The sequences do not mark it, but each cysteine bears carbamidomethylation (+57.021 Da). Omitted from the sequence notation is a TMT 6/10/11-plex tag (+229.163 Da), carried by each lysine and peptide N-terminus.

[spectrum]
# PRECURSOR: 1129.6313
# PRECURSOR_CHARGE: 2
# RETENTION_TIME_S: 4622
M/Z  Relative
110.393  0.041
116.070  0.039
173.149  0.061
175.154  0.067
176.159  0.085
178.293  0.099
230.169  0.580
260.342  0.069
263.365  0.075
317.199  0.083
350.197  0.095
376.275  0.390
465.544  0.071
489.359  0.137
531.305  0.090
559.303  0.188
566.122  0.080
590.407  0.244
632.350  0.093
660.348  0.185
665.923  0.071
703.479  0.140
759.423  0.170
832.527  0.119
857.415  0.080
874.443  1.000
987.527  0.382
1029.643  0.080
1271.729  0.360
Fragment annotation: {"874.44": "b6", "230.17": "whole tag", "376.28": "y1", "987.53": "b7", "1271.73": "y9", "590.41": "y3", "559.30": "b3", "660.35": "b4", "759.42": "b5", "703.48": "y4", "489.36": "y2", "832.53": "y5", "632.35": "a4", "531.31": "a3", "317.20": "b1", "857.42": "b6-NH3"}
Match: SNQTVDIPENVEITLK
How sure: almost certain, 99%
Molecular formula: C93[13C]8H170N22[15N]2O33 | Theoretical neutral mass: 2257.2571 Da | Bonds covered: 11 of 15 | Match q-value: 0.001 | Observed mass: 2257.248 Da | Cleavage: one end was not made by the enzyme

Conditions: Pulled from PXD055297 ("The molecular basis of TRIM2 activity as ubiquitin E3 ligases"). Species in the dataset: Homo sapiens and Mus musculus. Conditions of this sample: method: TMT isobaric labelling, high pH reversed-phase fractionation, nanoLC-MS/MS DDA; fraction: fraction 10. Peptides were produced with trypsin as the protease. The data were collected using HCD fragmentation.